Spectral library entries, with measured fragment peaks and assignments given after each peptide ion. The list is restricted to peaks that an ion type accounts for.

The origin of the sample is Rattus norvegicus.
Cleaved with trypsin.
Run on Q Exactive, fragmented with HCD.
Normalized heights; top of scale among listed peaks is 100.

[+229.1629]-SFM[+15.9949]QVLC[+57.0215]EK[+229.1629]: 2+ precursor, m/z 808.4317
120.081;3 [immonium F]
230.170;46 [cleaved tag]
289.206;6 [a1]
317.202;14 [b1]
376.276;22 [y1]
436.275;23 [a2]
464.270;9 [b2]
505.318;7 [y2]
547.307;7 [b3-CH4SO]
665.348;11 [y3]
675.365;12 [b4-CH4SO]
739.366;3 [b4]
774.433;12 [b5-CH4SO]
776.433;100 [p-CH4SO^2]
778.434;18 [y4]
838.431;2 [b5]
877.500;7 [y5]
887.515;8 [b6-CH4SO]
988.528;6 [y6-NH3]
1005.556;5 [y6]
1047.544;2 [b7-CH4SO]
1088.591;6 [y7-CH4SO]
1176.588;5 [b8-CH4SO]
1235.661;2 [y8-CH4SO]
Est. probability: 99%